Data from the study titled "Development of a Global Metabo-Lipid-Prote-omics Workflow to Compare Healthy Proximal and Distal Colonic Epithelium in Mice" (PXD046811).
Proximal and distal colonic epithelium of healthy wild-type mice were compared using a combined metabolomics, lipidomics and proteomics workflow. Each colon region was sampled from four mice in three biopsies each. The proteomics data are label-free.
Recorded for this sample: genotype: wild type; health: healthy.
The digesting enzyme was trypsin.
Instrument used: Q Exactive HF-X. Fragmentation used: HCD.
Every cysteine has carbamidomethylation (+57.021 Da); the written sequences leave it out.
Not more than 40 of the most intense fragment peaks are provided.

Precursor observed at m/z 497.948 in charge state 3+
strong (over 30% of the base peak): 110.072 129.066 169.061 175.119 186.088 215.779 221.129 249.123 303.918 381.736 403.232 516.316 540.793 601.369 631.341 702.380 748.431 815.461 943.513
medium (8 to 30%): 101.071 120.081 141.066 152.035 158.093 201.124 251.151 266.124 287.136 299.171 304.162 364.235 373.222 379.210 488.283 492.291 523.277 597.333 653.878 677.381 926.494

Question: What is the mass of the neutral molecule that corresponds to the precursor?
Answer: Evaluating 3 × (m/z − 1.00728) gives 1490.822 Da.

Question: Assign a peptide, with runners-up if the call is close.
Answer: GQLLHQLADLVER
Match confidence: 99%

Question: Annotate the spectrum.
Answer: 186.09 -> b(2); 631.34 -> y(5); 540.79 -> y(9)²⁺; 702.38 -> y(6); 403.23 -> y(3); 516.32 -> y(4); 110.07 -> imm H; 169.06 -> b(2)-NH3; 943.51 -> y(8); 175.12 -> y(1); 815.46 -> y(7); 251.15 -> int LH; 304.16 -> y(2); 653.88 -> y(11)²⁺; 379.21 -> int LHQ; 597.33 -> y(10)²⁺; 364.24 -> int LLH; 266.12 -> int HQ; 492.29 -> int QLLH; 299.17 -> b(3); 926.49 -> y(8)-NH3; 287.14 -> y(2)-NH3; 101.07 -> imm Q; 158.09 -> a(2)

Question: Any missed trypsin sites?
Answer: No, none.

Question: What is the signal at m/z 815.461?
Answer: The m/z 815.461 peak is y(7), meaning the last 7 residues (LADLVER), charge 1+.

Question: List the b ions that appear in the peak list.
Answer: b2 and b3.